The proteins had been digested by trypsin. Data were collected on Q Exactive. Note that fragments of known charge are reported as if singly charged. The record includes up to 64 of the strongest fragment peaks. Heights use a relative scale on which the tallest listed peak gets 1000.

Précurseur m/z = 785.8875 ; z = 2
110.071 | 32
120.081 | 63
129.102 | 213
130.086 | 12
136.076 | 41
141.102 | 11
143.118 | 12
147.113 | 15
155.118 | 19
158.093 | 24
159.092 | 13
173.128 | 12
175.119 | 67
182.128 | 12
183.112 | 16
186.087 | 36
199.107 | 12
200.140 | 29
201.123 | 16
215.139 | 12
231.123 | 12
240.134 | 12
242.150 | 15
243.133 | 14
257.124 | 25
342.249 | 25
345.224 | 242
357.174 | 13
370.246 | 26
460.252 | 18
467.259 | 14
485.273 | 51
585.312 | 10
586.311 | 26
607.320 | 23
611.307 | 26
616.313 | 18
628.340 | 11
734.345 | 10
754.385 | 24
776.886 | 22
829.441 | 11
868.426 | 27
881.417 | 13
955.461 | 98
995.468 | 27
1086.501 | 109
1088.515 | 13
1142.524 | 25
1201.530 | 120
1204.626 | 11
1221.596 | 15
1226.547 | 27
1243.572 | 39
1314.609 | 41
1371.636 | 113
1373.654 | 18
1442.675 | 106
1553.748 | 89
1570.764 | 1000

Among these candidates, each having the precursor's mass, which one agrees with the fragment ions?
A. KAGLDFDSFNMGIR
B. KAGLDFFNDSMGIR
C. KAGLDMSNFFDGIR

Candidate C: KAGLDMSNFFDGIR. How many b and y ions does each candidate match? 11 for A, 11 for B and 17 for C.

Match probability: 99%
Explained peaks: 1570.76 is precursor, 345.22 is y3, 1201.53 is y10, 1371.64 is y12, 1086.50 is y9, 1442.68 is y13, 955.46 is y8, 175.12 is y1, 120.08 is imm(F), 485.27 is b5, 1314.61 is y11, 200.14 is b2, 1226.55 is b11, 868.43 is y7, 370.25 is b4, 342.25 is a4, 754.39 is y6, 158.09 is y1-17, 607.32 is y5, 776.89 is precursor-18^2+, 460.25 is y4, 616.31 is b6, 183.11 is b2-17, 242.15 is int. AGL, 467.26 is b5-18, 357.17 is int. AGLD, 240.13 is b3-17, 182.13 is b2-18